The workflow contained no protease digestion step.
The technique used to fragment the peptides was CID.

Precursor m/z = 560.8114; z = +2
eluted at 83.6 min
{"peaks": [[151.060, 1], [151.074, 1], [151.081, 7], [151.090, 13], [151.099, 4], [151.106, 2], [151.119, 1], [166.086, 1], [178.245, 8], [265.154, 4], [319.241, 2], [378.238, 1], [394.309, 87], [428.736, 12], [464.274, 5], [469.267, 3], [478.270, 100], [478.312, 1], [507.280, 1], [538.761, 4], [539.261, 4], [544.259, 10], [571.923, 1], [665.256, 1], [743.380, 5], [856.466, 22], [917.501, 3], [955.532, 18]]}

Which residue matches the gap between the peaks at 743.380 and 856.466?
Observed difference: 113.086. Matching residue: leucine or isoleucine (L/I). Residue mass: 113.084.

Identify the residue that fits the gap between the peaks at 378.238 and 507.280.
It works out to 129.042, which fits glutamate (E) (residue mass 129.043).

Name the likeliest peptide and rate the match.
RTWVAELVF (confidence 0.99)

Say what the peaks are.
166.086 = y1 | 265.154 = y2 | 378.238 = y3 | 428.736 = b7^2 | 469.267 = b8-18^2 | 478.270 = b8^2 | 507.280 = y4 | 743.380 = b6 | 856.466 = b7 | 955.532 = b8

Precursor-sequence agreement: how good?
Theory gives m/z 560.8111; the error is then +0.5 ppm.

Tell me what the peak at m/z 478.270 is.
At m/z 478.270: b8^2, corresponding to the first 8 residues (RTWVAELV), charge 2+.

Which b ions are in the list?
b6, b7 and b8.

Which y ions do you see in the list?
y1, y2, y3 and y4.